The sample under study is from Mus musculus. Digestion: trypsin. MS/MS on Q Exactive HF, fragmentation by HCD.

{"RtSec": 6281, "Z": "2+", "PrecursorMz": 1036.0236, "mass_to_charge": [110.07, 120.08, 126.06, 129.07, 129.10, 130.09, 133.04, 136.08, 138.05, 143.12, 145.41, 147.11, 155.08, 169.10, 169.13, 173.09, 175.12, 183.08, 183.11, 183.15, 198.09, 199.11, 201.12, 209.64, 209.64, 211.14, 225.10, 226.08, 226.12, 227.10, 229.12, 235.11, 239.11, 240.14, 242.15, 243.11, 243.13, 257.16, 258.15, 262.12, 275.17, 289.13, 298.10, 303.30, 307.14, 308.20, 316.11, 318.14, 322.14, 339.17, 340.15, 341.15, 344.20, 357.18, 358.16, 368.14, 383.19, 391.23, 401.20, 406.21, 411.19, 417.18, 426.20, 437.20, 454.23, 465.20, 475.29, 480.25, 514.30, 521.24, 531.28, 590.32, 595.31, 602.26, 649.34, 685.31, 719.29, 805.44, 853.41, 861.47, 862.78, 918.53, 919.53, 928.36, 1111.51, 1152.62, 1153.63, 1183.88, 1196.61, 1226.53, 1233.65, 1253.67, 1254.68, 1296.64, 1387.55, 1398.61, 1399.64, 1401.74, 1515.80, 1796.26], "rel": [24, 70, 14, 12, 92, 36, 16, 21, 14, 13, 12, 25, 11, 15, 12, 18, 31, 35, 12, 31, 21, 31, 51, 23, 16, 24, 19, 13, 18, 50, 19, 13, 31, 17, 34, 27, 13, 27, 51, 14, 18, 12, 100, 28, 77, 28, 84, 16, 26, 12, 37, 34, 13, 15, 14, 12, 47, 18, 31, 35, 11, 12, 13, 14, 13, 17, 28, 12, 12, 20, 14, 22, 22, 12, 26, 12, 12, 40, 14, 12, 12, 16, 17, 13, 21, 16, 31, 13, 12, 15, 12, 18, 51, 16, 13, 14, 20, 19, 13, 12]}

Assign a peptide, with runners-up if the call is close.
1. EADIQNFTSFISKDSIQK	high, 99%

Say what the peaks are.
120.08 imm. F; 129.10 y1-H2O; 130.09 y1-NH3; 147.11 y1; 173.09 a2; 183.08 b2-H2O; 257.16 y2-H2O; 258.15 y2-NH3; 275.17 y2; 298.10 b3-H2O; 316.11 b3; 357.18 internal-DIQ; 411.19 b4-H2O; 475.29 y4; 590.32 y5; 805.44 y7; 918.53 y8; 919.53 y8 isotope; 1152.62 y10; 1253.67 y11

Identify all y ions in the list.
y1, y2, y4, y5, y7, y8, y10 and y11.